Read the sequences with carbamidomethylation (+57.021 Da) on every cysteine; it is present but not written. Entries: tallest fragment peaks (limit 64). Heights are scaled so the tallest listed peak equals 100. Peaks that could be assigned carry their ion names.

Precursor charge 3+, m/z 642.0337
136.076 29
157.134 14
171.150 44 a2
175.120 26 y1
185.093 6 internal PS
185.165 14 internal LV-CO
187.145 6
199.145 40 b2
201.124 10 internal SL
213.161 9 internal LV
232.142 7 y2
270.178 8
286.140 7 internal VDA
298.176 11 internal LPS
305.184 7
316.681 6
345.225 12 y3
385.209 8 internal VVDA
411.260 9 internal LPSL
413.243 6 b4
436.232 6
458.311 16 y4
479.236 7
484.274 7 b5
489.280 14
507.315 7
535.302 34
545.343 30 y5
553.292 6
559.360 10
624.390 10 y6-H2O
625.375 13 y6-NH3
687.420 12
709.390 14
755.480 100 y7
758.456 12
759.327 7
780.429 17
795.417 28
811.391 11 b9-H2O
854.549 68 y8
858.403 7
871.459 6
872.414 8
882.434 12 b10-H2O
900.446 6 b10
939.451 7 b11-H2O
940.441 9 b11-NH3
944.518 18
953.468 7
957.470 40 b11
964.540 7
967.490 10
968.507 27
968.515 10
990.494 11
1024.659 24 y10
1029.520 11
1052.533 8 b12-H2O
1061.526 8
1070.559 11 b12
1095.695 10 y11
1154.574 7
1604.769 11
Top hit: VVVDASNGSAGLVLPSLLGR (prob. 0.99)
Monoisotopic mass: 1923.0789 Da
Explained intensity: 60%
Bond coverage: 13 of 19
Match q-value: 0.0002
From protein: D-glycero-alpha-D-manno-heptose 1-phosphate guanylyltransferase (hddC2, A0ABY3ZGF4)
Protein's organism: Streptomyces rimosus
Neutral mass: 1923.079 Da

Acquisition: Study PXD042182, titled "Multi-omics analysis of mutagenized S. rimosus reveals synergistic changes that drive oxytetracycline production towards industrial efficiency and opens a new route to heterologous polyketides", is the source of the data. The sample was sourced from Streptomyces rimosus subsp. rimosus. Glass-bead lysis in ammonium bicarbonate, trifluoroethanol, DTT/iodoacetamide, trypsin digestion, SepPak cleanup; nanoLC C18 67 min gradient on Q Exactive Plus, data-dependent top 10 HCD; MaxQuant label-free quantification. Conditions of this sample: material: cells. Protein digestion was performed with trypsin. Multiply charged fragments may be listed at their singly charged m/z, since the data were charge-deconvoluted.